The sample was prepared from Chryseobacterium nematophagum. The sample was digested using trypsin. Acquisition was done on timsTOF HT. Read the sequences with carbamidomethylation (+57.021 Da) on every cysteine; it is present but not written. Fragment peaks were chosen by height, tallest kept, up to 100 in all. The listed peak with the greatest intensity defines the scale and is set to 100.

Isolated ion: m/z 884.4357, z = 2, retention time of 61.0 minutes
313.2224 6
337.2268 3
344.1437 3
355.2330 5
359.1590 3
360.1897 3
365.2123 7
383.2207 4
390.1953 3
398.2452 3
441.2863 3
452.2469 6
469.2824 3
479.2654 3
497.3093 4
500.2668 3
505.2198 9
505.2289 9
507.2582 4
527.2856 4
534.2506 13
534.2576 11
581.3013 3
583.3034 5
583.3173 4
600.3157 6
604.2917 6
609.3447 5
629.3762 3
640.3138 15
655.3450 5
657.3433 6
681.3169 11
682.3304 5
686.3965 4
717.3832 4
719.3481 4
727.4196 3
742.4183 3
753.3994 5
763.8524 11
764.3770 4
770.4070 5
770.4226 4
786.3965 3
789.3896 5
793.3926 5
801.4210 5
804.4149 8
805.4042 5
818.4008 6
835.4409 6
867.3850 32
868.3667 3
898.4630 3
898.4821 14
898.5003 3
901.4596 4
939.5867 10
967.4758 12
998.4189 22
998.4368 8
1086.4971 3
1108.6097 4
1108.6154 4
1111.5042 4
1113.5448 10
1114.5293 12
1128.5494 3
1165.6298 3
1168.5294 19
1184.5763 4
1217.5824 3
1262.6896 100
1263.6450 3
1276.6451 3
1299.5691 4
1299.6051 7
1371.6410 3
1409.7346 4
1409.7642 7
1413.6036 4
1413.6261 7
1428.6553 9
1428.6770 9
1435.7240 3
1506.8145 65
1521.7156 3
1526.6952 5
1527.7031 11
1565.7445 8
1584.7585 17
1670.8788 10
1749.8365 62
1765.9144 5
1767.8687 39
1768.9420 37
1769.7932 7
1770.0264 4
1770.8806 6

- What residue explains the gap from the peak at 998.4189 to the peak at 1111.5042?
  The step is 113.0853; leucine or isoleucine (L/I) has residue mass 113.0841 and matches it.

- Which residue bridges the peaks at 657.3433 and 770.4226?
  Measured gap 113.0793 versus residue mass 113.0841: a match to leucine or isoleucine (L/I).

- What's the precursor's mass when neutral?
  That works out to 1766.857 Da: (m/z − 1.00728) × 2.

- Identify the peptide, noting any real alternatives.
  QILGGMGIMGEFPMMR (90%)

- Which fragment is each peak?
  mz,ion
534.2506,y4
681.3169,y5
867.3850,y7
998.4189,y8
1111.5042,y9
1168.5294,y10
1299.5691,y11
1413.6036,y13
1526.6952,y14
763.8524,y14^2
355.2330,b3
469.2824,b5
600.3157,b6
657.3433,b7
770.4226,b8
901.4596,b9
337.2268,b3-H2O
452.2469,b5-NH3
640.3138,b7-NH3
753.3994,b8-NH3
Likely also present: ALGVGADAFYSLVDNEK (2+), giving y3 390.1953, y5 604.2917, y8 967.4758, y12 1371.6410, y13 1428.6553, y15 1584.7585